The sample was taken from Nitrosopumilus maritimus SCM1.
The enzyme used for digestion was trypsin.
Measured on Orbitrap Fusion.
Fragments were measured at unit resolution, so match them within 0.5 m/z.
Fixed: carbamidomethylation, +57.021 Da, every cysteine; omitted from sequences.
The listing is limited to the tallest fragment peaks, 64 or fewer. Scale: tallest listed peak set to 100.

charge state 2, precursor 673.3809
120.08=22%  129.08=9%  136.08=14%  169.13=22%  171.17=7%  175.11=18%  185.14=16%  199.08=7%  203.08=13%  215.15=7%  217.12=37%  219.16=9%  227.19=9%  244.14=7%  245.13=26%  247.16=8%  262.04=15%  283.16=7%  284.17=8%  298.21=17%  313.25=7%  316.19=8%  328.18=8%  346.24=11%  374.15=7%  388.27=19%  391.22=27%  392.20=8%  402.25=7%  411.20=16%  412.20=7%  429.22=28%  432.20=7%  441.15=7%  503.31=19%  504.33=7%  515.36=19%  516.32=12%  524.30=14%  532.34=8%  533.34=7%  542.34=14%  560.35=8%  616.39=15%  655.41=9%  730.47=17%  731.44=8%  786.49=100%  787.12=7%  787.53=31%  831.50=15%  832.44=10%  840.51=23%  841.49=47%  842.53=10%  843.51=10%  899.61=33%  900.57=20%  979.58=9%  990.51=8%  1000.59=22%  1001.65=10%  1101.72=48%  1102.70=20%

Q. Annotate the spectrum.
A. 175.11 y1 +R, 388.27 y3 +NV, 503.31 y4 +D, 616.39 y5 +I, 786.49 y7 +IG, 899.61 y8 +L, 1000.59 y9 +T, 1101.72 y10 +T, 245.13 b2 +LM, 346.24 b3 +T, 560.35 b5 +TL, 730.47 b7 +IG, 227.19 b2-H2O, 328.18 b3-H2O, 429.22 b4-H2O, 542.34 b5-H2O, 217.12 a2, 532.34 a5, 655.41 b6-H2O or y6-H2O, 504.33 y4 M+1, 731.44 b7 M+1, 900.57 y8 M+1, 1001.65 y9 M+1, 1102.70 y10 M+1

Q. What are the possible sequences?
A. LMTTLIGIDNVR [99%]

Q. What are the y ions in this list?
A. y1, y3, y4, y5, y7, y8, y9 and y10.

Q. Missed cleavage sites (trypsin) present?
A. None.